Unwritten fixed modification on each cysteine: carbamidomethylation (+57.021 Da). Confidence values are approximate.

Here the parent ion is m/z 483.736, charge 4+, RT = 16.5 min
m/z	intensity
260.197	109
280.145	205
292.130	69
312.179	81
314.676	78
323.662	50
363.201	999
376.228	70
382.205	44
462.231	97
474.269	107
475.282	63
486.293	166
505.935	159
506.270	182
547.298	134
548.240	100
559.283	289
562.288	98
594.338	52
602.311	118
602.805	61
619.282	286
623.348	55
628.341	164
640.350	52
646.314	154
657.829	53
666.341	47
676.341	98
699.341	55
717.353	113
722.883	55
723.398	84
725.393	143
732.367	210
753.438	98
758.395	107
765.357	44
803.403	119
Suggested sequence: DDWALQHAEDKHPELK, probability 0.99
Formula: C85H126N24O28 | Monoisotopic mass: 1930.9173 Da | Bond coverage: 8 of 15 | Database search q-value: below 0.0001 | Measured neutral mass: 1930.915 Da
Assignments:
mz,ion
260.197,y2
312.179,y5++
376.228,y6++
486.293,y4
505.935,y13+++
506.270,y13+++ 13C
602.311,y10++
623.348,y5
657.829,y11-NH3++
666.341,y11++
722.883,y12++
758.395,y13++
Likely co-fragmented peptide: RFEDALASPSEAR [z=3] - y4 462.231, y5 559.283, b5 619.282, y6 646.314, y7 717.353, b6 732.367, b7 803.403

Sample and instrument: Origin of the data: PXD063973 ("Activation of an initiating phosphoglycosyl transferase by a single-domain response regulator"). The specimen is from Myxococcus xanthus DK 1622. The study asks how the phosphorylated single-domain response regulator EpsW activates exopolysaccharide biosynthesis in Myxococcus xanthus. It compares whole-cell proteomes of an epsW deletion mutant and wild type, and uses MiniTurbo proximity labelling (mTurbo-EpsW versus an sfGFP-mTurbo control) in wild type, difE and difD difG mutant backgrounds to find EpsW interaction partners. Recorded for this sample: strain: DK1622 background; material: cells. Proteins were digested with trypsin. The spectra come from Orbitrap Exploris 480, and fragmentation was by HCD.